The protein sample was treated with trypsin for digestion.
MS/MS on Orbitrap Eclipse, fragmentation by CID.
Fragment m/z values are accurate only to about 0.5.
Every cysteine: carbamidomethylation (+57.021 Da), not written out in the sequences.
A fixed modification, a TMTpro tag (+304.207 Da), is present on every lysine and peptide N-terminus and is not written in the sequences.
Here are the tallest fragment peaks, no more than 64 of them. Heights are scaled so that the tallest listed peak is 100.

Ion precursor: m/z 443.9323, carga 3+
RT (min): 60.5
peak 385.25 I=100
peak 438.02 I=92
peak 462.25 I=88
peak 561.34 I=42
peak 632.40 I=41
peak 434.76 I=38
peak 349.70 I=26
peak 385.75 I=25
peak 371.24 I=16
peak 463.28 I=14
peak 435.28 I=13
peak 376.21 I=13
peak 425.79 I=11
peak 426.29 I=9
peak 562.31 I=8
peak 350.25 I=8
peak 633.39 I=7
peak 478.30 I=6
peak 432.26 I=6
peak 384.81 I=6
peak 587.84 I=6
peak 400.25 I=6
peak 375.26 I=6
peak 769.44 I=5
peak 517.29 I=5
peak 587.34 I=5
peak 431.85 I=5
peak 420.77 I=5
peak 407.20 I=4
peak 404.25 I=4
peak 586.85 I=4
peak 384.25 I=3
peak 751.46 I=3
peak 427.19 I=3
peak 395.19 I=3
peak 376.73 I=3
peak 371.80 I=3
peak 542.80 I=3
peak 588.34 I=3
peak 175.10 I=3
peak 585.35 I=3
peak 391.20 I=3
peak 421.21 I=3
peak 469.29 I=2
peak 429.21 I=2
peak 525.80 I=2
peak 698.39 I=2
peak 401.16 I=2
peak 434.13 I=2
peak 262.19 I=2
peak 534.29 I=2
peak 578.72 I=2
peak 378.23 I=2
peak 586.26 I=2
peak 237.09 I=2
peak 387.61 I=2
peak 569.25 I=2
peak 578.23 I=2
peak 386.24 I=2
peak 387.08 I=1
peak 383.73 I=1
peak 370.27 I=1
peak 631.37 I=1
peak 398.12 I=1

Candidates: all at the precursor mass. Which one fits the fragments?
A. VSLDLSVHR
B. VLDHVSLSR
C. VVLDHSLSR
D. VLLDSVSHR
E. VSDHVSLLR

Answer B: VLDHVSLSR.

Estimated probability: 0.99
Peak assignments: 385.25: b4++, 438.02: parent-H2O+++, 462.25: y4, 561.34: y5, 632.40: b3, 434.76: b5++, 349.70: y6++, 463.28: y4 M+1, 376.21: b4-H2O++ or a1, 425.79: b5-H2O++, 562.31: y5 M+1, 633.39: b3 M+1, 478.30: b6++, 375.26: y3, 769.44: b4, 517.29: b2, 407.20: y7++, 404.25: b1, 751.46: b4-H2O, 175.10: y1, 698.39: y6, 262.19: y2